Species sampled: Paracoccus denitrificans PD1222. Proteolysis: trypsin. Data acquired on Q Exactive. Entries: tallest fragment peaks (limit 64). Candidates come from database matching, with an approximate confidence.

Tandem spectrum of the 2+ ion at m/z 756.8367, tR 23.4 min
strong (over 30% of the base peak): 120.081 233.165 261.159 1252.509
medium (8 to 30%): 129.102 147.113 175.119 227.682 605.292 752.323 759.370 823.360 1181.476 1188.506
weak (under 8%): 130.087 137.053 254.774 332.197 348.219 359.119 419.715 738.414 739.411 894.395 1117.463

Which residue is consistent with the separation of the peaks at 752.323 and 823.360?
The observed gap, 71.037, agrees with the residue mass of alanine (A), 71.037.

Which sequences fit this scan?
FLAGDDAAM[Oxidation]SDQQK (99%)

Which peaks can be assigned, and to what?
120.081: immonium F
129.102: y1-H2O
130.087: y1-NH3
147.113: y1
233.165: a2
261.159: b2
332.197: b3
359.119: internal-AGDD
605.292: y5
752.323: y6
823.360: y7
894.395: y8
1181.476: y11
1188.506: y12-CH4SO
1252.509: y12